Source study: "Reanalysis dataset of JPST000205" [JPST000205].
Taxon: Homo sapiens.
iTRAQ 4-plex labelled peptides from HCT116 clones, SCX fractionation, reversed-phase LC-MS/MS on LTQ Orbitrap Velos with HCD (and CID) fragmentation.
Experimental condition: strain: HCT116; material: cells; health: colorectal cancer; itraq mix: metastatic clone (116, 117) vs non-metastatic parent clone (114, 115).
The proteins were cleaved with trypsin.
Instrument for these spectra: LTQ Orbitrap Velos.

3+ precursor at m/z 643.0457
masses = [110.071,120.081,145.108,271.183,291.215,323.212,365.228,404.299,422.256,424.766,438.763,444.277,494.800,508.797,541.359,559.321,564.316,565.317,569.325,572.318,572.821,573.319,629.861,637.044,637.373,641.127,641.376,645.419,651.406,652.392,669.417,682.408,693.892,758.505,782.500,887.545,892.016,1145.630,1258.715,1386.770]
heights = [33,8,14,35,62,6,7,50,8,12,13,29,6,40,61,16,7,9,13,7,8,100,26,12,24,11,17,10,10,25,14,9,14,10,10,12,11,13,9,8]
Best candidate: (itraq4)-VK(itraq4)ELEEELQHLK(itraq4) [near certain]
Molecular formula: C78[13C]9H147N20[15N]3O25; Theoretical neutral mass: 1926.1151 Da; Share of listed intensity explained: 80%; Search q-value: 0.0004; Protein match: TATA element modulatory factor (TMF1, P82094); Location: 597-608; Species: Homo sapiens; Residues the ladder does not order: V1-E3
Matched peaks: 573.319 = b7^2; 291.215 = y1; 541.359 = y3; 404.299 = y2; 508.797 = b6^2; 271.183 = y3^2; 110.071 = imm. H; 444.277 = b5^2; 629.861 = b8^2; 652.392 = y4-NH3; 637.373 = precursor-NH3^3; 145.108 = tag ion; 669.417 = y4; 693.892 = b9^2; 1145.630 = b7; 637.044 = precursor-H2O^3; 887.545 = b5; 782.500 = y5; 651.406 = y4-H2O; 645.419 = b3; 758.505 = b4; 1258.715 = b8; 1386.770 = b9; 564.316 = b7-H2O^2; 323.212 = b3^2